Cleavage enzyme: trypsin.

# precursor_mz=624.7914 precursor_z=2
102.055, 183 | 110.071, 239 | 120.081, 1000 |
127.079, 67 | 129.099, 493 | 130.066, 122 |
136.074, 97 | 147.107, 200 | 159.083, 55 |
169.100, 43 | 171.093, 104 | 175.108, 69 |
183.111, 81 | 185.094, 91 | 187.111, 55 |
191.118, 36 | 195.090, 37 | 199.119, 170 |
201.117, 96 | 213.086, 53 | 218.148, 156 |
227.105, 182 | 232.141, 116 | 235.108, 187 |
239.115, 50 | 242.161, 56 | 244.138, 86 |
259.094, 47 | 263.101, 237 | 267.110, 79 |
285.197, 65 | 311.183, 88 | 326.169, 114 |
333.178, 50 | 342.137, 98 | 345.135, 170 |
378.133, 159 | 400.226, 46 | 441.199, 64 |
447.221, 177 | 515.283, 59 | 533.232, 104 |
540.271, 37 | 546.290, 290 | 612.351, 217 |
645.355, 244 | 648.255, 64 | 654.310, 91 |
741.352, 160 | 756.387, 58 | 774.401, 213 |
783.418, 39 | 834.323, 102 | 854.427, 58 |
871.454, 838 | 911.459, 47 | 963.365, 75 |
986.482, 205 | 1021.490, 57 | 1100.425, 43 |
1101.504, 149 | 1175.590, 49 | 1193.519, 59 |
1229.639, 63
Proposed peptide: FDDPEVVNDAK (near certain, 99%)
Theoretical neutral mass: 1247.5670 Da
Mass error: +1.0 ppm
Share of listed intensity explained: 53%
Cleavages seen: 9 of 10
Precursor neutral mass: 1247.568 Da
Order not fixed by the main ion series: A10-K11
Peak identities:
218.148,y2 +AK
333.178,y3 +D
447.221,y4 +N
546.290,y5 +V
645.355,y6 +V
774.401,y7 +E
871.454,y8 +P
986.482,y9 +D
1101.504,y10 +D
263.101,b2 +FD
378.133,b3 +D
756.387,y7-H2O
854.427,y8-NH3
235.108,a2
185.094,internal DP-CO
213.086,internal DP
227.105,internal PE
441.199,internal DPEV
654.310,internal PEVVND
102.055,imm E
120.081,imm F